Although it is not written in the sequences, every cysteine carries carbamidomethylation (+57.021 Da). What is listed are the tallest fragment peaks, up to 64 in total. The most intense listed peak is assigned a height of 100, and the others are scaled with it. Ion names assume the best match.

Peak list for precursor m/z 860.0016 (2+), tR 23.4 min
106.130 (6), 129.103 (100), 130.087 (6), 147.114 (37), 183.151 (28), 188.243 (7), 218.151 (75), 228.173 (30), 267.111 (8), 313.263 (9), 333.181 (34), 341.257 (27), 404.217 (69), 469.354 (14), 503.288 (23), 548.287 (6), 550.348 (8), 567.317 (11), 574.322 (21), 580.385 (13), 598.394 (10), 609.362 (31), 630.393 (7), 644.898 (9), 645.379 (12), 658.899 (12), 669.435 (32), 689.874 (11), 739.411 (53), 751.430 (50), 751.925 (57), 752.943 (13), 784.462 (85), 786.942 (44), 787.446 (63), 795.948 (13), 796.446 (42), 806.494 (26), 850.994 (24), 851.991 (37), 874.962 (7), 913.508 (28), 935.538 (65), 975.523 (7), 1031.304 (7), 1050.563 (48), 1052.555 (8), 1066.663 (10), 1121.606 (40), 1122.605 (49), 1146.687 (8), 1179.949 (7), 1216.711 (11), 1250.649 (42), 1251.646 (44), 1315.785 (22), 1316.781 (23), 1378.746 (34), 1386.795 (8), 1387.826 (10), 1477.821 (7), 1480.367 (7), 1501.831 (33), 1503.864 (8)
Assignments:
y1+ +K: 147.114
y2+ +A: 218.151
y3+ +D: 333.181
y4+ +A: 404.217
y5+ +V: 503.288
y6+ +A: 574.322
y8+ +PL: 784.462
y9+ +E: 913.508
y10+ +H: 1050.563
y11+ +A: 1121.606
y12+ +E: 1250.649
y13+ +K: 1378.746
y13++: 689.874
y14+ +V: 1477.821
y14++: 739.411
y15++ +I: 795.948
b3+ +KIV: 341.257
b4+ +K: 469.354
b5+ +E: 598.394
b6+ +A: 669.435
b7+ +H: 806.494
b8+ +E: 935.538
b11+ +PLA: 1216.711
b12+ +V: 1315.785
b14+ +AD: 1501.831
b14++: 751.430
b15++ +A: 786.942
y1-H2O+: 129.103
y1-NH3+: 130.087
y15-NH3++: 787.446
b5-H2O+: 580.385
a3+: 313.263
prec-H2O++: 850.994
internal VK: 228.173
internal HE: 267.111
internal PLAVAD: 567.317
b14++ 13C: 751.925
y11+ 13C: 1122.605
y12+ 13C: 1251.646
b12+ 13C: 1316.781
Suggested sequence: KIVKEAHEPLAVADAK [high]
Modified residues: none
Formula: C77H131N21O23
Mass error: +9.3 ppm
Matched intensity: 82%
Protein match: Nucleolar protein 58 (NOP58, Q9Y2X3)
Position in protein: 78-93
Taxon: Homo sapiens
Residues the ladder does not order: P9-L10

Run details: Species sampled: Homo sapiens. Conditions of this sample: extract: whole proteome; method: triplex SILAC (light/medium/heavy), basic reversed-phase fractionation, Q Exactive; silac mix: light DMSO, medium lenalidomide 1 uM, heavy lenalidomide 10 uM; fraction: 18. Cleavage enzyme: trypsin. These are HCD spectra.